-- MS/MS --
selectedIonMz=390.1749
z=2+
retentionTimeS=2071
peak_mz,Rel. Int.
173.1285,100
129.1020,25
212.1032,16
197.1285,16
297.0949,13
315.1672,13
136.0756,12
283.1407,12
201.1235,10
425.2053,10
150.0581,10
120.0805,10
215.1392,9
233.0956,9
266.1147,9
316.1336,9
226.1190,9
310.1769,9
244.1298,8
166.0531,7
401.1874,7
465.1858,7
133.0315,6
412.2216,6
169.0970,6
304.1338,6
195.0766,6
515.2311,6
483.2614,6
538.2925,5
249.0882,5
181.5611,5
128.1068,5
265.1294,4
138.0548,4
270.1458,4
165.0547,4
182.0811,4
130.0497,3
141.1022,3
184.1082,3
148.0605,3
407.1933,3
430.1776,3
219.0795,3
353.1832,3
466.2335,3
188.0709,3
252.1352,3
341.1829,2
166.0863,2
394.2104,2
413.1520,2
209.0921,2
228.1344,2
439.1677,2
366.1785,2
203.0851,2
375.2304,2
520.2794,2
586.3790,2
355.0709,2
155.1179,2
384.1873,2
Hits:
- SINPAMM(+15.99) | medium
- SINPAM(+15.99)M | very low
Too few site-determining ions to place the modification firmly.
From protein: TAR DNA-binding protein 43 (TARDBP, Q13148); Location: 317-323; Observed mass: 778.335 Da
Ion assignments (best match):
ion	m/z
y1	166.0531
a2	173.1285
b2	201.1235
y2-CH4SO	233.0956
int NPA	283.1407
y2	297.0949
y3-CH4SO	304.1338
b3	315.1672
b4-H2O	394.2104
y4-CH4SO	401.1874
b4	412.2216
y4	465.1858
b5-NH3	466.2335
b5	483.2614
y5-CH4SO	515.2311

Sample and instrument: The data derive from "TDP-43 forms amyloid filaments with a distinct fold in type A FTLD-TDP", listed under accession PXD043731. The sample was prepared from Homo sapiens. Proteolysis was carried out with chymotrypsin. The instrument was Orbitrap Eclipse, and the fragmentation method was HCD.